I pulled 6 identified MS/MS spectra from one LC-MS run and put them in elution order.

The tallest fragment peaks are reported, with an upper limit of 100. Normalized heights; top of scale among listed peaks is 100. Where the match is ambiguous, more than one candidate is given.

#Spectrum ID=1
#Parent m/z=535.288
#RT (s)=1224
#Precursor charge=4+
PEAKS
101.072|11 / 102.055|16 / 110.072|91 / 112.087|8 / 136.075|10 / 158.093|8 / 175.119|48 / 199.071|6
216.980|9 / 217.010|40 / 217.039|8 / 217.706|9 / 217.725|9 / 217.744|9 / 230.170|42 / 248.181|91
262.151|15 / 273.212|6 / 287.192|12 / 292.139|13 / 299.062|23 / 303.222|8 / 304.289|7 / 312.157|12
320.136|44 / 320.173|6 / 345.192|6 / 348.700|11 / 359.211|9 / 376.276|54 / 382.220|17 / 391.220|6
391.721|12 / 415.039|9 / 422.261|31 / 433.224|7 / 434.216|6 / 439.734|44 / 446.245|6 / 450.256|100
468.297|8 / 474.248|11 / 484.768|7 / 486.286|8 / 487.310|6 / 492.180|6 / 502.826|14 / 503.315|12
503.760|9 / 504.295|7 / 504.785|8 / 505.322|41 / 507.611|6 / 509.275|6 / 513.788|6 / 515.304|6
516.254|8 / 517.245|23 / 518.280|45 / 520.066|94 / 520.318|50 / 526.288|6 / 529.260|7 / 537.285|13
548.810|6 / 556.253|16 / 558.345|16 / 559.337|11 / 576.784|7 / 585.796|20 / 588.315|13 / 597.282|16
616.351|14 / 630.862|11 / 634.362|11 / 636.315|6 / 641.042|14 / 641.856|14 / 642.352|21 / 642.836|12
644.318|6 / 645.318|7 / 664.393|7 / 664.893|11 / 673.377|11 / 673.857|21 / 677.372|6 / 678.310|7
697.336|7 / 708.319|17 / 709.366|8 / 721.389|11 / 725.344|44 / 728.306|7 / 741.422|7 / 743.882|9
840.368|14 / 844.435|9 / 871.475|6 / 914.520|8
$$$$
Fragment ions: Imm-E = 102.055, intact tag = 230.170, y1 = 376.276, y2-H2O = 487.310, y7^2+ = 503.760, y2 = 505.322, b5-H2O^2+ = 509.275, b5^2+ = 518.280, b7^2+ = 616.351, y3 = 634.362, b8^2+ = 673.857, b4 = 678.310, b9^2+ = 709.366, y4 = 721.389, b10-H2O^2+ = 743.882
Hits:
* [TMT6plex]-M[Oxidation]DGEK[TMT6plex]PVDASEEK[TMT6plex]	90%
Bonds covered: 9 of 12
Protein's organism: Rattus norvegicus
Neutral mass: 2137.123 Da

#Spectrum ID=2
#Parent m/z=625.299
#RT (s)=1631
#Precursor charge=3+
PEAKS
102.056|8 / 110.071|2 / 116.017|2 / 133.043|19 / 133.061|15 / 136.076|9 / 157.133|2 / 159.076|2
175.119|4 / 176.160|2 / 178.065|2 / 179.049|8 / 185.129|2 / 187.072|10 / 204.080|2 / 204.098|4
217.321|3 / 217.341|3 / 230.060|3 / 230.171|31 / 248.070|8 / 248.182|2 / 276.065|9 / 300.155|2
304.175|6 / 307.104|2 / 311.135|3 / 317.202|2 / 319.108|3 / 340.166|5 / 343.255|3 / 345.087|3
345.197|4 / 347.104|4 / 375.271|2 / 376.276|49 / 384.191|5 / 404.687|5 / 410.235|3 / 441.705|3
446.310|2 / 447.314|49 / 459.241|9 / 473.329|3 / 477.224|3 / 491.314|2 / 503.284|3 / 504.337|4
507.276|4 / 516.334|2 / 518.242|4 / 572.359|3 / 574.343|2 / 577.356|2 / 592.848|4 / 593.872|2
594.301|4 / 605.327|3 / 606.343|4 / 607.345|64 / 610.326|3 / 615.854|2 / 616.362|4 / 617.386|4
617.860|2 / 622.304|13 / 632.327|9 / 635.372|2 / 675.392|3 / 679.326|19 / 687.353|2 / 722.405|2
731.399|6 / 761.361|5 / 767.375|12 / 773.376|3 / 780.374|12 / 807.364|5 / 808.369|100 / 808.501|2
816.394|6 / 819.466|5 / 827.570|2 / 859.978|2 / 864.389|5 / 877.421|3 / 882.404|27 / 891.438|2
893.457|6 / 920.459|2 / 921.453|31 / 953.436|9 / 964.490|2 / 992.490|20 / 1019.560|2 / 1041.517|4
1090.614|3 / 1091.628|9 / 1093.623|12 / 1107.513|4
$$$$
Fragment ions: Imm-E = 102.056, Imm-C(cam) = 133.043, Imm-Y = 136.076, internal-LA-CO = 157.133, internal-GE-CO = 159.076, internal-LA = 185.129, internal-GE = 187.072, intact tag = 230.171, internal-DC[Carbamidomethyl]-CO = 248.070, internal-DC[Carbamidomethyl] = 276.065, internal-GEL = 300.155, y3^2+ = 304.175, a1 = 317.202, b1 = 345.197, internal-ADC[Carbamidomethyl] = 347.104, y1 = 376.276, y4^2+ = 384.191, y5^2+ = 441.705, y2 = 447.314, b2 = 459.241, y6^2+ = 477.224, y3 = 607.345, b3 = 622.304, b4 = 679.326, y4 = 767.375, a5 = 780.374, b5 = 808.369, y5-H2O = 864.389, y5 = 882.404, a6 = 893.457, b6 = 921.453, y6 = 953.436, a7 = 964.490, b7 = 992.490, b8 = 1107.513
Hits:
* [TMT6plex]-DNYGELADC[Carbamidomethyl]C[Carbamidomethyl]AK[TMT6plex]	99%
Bonds covered: 11 of 11
Protein's organism: Rattus norvegicus
Neutral mass: 1872.875 Da

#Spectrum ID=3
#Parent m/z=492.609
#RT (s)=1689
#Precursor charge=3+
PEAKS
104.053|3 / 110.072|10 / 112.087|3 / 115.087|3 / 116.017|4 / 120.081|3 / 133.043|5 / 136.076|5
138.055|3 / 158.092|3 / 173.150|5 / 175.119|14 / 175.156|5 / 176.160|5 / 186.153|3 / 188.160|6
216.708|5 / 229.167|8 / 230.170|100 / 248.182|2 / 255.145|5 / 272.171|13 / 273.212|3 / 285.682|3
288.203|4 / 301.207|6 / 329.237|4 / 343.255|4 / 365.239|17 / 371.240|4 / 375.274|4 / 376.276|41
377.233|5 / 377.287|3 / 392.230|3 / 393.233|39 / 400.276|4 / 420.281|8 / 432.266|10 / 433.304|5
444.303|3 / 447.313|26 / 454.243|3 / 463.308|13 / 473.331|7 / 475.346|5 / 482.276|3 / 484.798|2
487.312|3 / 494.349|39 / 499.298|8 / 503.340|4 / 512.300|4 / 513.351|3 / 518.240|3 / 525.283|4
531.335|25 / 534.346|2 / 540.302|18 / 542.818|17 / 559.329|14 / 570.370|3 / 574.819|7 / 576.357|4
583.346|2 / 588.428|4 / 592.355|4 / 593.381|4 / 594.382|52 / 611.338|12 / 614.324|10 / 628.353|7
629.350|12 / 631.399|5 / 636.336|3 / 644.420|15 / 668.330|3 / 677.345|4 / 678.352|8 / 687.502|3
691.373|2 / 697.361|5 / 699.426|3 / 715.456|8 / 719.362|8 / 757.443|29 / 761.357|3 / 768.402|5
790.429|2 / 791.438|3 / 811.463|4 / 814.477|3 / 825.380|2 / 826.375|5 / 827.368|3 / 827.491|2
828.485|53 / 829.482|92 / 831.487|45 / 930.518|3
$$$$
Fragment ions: Imm-M = 104.053, Imm-R-NH3 = 112.087, y1-NH3 = 158.092, y1 = 175.119, intact tag = 230.170, y2-NH3 = 255.145, y2 = 272.171, y3 = 371.240, b2 = 432.266, y4-NH3 = 482.276, y4 = 499.298, a3 = 503.340, b3 = 531.335, y5 = 614.324, b4 = 644.420, y6-CH4SO = 697.361, b5 = 715.456, y6 = 761.357, y7-CH4SO = 768.402
Hits:
* [TMT6plex]-TTVLAM[Oxidation]DQVPR	90%
Bonds covered: 9 of 10
Protein's organism: Rattus norvegicus
Neutral mass: 1474.805 Da

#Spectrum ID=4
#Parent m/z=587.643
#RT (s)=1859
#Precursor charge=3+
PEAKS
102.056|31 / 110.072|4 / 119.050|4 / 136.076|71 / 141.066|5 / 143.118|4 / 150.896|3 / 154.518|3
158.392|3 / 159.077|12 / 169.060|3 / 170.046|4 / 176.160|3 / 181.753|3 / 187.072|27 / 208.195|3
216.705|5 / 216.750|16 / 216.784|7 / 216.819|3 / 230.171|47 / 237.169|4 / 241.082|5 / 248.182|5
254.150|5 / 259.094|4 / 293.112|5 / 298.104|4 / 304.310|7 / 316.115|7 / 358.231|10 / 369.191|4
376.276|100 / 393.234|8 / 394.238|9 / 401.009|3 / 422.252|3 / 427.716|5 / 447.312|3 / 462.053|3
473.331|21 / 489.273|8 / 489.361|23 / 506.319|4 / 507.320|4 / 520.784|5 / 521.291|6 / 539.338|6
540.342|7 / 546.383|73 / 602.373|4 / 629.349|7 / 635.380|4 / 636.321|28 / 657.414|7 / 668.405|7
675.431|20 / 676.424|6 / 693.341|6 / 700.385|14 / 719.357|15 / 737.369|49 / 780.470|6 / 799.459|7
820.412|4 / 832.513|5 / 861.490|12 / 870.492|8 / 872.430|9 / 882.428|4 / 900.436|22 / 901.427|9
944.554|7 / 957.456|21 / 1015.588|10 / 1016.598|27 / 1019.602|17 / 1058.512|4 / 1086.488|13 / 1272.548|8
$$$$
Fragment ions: Imm-E = 102.056, Imm-Y = 136.076, internal-GE-CO = 159.077, internal-GE-H2O = 169.060, internal-GE = 187.072, intact tag = 230.171, internal-EE-H2O = 241.082, internal-EE = 259.094, internal-GEE-H2O = 298.104, internal-GEE = 316.115, b1 = 358.231, y1 = 376.276, y2 = 489.361, b2 = 521.291, y3 = 546.383, b3 = 636.321, y4-H2O = 657.414, y4 = 675.431, y10-H2O^2+ = 693.341, b4-H2O = 719.357, b4 = 737.369, y6 = 861.490, b5-H2O = 882.428, b5 = 900.436, b6 = 957.456, b7 = 1086.488, b9 = 1272.548
Hits:
* [TMT6plex]-QYDTYGEEGLK[TMT6plex]	99%
Bonds covered: 10 of 10
Protein's organism: Rattus norvegicus
Neutral mass: 1759.907 Da

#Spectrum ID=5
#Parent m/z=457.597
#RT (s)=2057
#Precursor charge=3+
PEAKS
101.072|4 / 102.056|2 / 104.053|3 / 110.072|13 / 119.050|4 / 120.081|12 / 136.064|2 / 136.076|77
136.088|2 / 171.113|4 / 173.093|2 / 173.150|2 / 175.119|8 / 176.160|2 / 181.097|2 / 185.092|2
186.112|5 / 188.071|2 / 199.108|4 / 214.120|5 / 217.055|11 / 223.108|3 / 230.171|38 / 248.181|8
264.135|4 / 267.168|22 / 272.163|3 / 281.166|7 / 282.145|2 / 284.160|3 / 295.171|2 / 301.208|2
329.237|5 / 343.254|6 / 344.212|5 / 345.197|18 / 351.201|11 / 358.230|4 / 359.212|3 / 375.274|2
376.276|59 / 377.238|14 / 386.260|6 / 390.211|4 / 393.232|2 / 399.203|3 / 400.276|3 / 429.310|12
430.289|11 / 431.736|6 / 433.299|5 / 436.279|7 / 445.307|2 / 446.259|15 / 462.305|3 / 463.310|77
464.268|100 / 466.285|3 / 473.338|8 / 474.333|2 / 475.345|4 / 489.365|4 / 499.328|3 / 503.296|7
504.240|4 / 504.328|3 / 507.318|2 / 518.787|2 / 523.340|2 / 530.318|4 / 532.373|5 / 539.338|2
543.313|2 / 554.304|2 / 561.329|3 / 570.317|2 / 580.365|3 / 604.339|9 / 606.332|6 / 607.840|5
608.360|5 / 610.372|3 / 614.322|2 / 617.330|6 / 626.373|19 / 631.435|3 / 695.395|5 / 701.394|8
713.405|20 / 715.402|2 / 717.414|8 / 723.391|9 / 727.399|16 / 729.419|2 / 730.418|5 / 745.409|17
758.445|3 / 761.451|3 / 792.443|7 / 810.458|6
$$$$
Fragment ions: Imm-F = 120.081, Imm-Y = 136.076, internal-SP = 185.092, intact tag = 230.171, internal-SPP-H2O = 264.135, internal-SPP = 282.145, y1 = 376.276, b1 = 377.238, a2 = 436.279, b2-H2O = 446.259, y2 = 463.310, b2 = 464.268, b3-H2O = 543.313, b3 = 561.329, y3-H2O = 608.360, y3 = 626.373, y4-H2O = 695.395, y4 = 713.405, a5 = 717.414, b5-H2O = 727.399, b5 = 745.409, y5-H2O = 792.443, y5 = 810.458
Hits:
* [TMT6plex]-FSPPSYSK[TMT6plex]	99%
Bonds covered: 7 of 7
Neutral mass: 1369.769 Da

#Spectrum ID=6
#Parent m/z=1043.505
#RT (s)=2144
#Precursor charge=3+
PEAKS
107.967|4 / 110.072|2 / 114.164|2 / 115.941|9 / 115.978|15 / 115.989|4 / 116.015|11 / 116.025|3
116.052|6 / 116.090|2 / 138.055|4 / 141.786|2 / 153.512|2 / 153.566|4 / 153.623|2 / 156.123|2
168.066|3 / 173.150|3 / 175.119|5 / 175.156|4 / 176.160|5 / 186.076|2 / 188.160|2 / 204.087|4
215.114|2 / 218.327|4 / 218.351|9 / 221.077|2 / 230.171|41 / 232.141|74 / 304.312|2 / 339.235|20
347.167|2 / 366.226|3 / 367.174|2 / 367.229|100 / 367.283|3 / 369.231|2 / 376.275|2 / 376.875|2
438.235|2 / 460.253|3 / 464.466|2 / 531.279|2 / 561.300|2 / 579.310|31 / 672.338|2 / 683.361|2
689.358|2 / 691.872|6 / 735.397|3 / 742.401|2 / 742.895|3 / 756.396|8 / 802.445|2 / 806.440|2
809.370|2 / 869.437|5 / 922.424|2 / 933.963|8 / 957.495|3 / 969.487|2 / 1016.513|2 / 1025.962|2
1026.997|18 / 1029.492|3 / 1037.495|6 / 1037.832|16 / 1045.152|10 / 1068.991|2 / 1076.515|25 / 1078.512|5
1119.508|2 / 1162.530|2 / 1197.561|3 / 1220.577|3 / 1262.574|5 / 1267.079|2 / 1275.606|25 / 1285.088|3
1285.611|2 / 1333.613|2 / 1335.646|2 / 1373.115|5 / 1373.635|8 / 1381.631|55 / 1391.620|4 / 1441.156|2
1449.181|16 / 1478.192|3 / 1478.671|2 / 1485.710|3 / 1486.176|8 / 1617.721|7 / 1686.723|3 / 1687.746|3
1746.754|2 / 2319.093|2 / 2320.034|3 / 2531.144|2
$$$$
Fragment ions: Imm-H = 110.072, y1 = 175.119, y2-NH3 = 215.114, intact tag = 230.171, y2 = 232.141, a1 = 339.235, y3 = 347.167, b1 = 367.229, b7-H2O^2+ = 438.235, y4 = 460.253, b9-H2O^2+ = 531.279, y5 = 561.300, b3 = 579.310, y6-NH3 = 672.338, b11-NH3^2+ = 683.361, y6 = 689.358, b11^2+ = 691.872, b5 = 735.397, b12^2+ = 756.396, y7 = 802.445, b6 = 806.440, y14^2+ = 809.370, b14^2+ = 869.437, b15^2+ = 933.963, b16^2+ = 969.487, b17^2+ = 1026.997, precursor-H2O^3+ = 1037.495, precursor-NH3^3+ = 1037.832, y18^2+ = 1068.991, y9 = 1076.515, y21^2+ = 1197.561, b20^2+ = 1220.577, y11 = 1262.574, y23-NH3^2+ = 1267.079, y23^2+ = 1275.606, y25-NH3^2+ = 1373.115, y12-H2O = 1373.635, y25^2+ = 1381.631, y12 = 1391.620, b24^2+ = 1449.181, y14 = 1617.721, y15 = 1746.754
Hits:
* [TMT6plex]-HPDGVASVSFREPEEADNC[Carbamidomethyl]IQTLDGR	99%
Bonds covered: 18 of 25
Protein's organism: Rattus norvegicus
Neutral mass: 3127.493 Da

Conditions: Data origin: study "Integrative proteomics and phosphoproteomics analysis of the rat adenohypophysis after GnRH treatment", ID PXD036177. The analysed material came from Rattus norvegicus. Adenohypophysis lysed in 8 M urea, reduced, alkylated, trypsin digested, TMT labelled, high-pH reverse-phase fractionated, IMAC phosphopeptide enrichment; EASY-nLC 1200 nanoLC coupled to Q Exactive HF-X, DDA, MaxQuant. Conditions of this sample: material: adenohypophysis; multiplexed conditions: negative control and GnRH (gonadorelin) treated. Peptides were produced with trypsin as the protease. Acquired with HCD fragmentation.